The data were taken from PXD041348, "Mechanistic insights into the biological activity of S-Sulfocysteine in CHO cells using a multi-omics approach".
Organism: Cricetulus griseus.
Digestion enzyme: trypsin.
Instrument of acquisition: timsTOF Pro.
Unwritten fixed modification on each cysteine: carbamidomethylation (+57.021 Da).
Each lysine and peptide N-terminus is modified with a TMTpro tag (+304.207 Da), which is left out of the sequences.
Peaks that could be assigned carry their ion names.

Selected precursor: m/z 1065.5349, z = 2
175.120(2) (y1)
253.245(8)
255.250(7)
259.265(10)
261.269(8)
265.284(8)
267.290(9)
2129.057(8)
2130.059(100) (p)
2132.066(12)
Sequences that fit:
  CNLTATSCEPLASVFR [possible]